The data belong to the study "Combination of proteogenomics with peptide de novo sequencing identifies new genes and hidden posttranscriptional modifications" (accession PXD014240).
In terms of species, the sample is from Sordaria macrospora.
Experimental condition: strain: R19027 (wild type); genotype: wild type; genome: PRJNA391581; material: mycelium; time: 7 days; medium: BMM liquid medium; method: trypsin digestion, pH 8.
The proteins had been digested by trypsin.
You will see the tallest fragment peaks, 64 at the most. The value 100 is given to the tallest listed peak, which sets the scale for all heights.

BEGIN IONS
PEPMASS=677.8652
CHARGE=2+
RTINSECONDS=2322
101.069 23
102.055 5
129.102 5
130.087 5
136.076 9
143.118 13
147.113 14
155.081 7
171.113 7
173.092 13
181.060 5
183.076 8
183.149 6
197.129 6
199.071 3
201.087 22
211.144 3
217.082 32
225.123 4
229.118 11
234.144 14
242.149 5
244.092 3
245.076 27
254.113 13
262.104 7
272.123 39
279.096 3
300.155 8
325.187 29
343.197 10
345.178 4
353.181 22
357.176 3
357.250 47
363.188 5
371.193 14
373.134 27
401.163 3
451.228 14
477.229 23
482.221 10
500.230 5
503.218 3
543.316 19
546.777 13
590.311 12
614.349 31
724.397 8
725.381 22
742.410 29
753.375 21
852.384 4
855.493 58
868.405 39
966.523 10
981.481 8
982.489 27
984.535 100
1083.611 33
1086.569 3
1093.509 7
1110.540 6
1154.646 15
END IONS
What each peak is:
984.535: y9
855.493: y8
357.250: y3
272.123: b3
1083.611: y10
614.349: y6
742.410: y7
201.087: b2
353.181: b4-18
725.381: y7-17
543.316: y5
1154.646: y11
371.193: b4
147.113: y1
143.118: internal AV-28
173.092: a2
254.113: b3-18
229.118: internal VE
482.221: b5-18
343.197: a4
966.523: y9-18
724.397: y7-18
300.155: internal AVE
183.076: b2-18
171.113: internal AV
183.149: internal PI-28
500.230: b5
242.149: internal IQ
102.055: a1
130.087: y1-17
129.102: y1-18
211.144: internal PI
Shortlist:
* EAAVEIQAGEPIK | 0.99
PTMs: none | Theoretical neutral mass: 1353.7140 Da | Precursor mass error: +1.4 ppm | Backbone bonds with an ion: 9 of 12 | From protein: Curved DNA-binding protein (SMACR_01860, A0A8S8ZYR5) | Location: 99-111 | Organism: Sordaria macrospora | Residues whose order the peaks leave open: E1-A2, G9-E10, P11-I12
Looks chimeric with: DEQLDYLNESK (2+), giving y2 234.144, b2 245.076, y3 363.188, b3 373.134, y4 477.229, y5 590.311, y6 753.375, y7 868.405